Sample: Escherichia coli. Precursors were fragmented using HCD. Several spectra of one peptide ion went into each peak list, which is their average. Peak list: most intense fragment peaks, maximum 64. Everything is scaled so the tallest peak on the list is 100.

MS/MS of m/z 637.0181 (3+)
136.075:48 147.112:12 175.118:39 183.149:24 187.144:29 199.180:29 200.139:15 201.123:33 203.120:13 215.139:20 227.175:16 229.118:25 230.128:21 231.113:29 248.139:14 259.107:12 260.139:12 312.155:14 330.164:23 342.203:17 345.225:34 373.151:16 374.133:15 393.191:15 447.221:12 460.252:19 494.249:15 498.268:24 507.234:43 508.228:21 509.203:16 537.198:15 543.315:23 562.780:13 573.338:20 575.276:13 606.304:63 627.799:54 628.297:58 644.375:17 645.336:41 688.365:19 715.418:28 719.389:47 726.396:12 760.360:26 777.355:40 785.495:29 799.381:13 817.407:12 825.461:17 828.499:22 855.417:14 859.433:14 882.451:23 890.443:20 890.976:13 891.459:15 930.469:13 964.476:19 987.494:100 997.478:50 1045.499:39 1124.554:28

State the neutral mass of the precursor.
1908.032 Da. Working: subtract the proton mass 1.00728 from the m/z, then multiply by 3.

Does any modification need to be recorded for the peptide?
No, nothing to report.

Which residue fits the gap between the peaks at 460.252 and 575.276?
Delta = 115.024; match: aspartate (D) (residue mass 115.027).

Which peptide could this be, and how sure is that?
KMVVTLIHPIAMDDGLR 0.99

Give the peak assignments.
175.12 [y1] | 260.14 [b2] | 345.23 [y3] | 460.25 [y4] | 494.25 [y9 2+] | 562.78 [y10 2+] | 575.28 [y5] | 726.40 [y13 2+] | 777.36 [y7] | 785.50 [b7] | 825.46 [y15 2+] | 890.44 [y8] | 890.98 [y16 2+] | 891.46 [y8 isotope] | 987.49 [y9] | 1124.55 [y10]

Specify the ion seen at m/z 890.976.
m/z 890.976, ion y16 2+, the last 16 residues (MVVTLIHPIAMDDGLR), charge 2+.

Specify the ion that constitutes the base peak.
The annotation at m/z 987.494 is y9, which stands for the last 9 residues (PIAMDDGLR), charge 1+.

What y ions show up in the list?
y1, y3, y4, y5, y7, y8, y9, y10, y13, y15 and y16.

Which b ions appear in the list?
b2 and b7.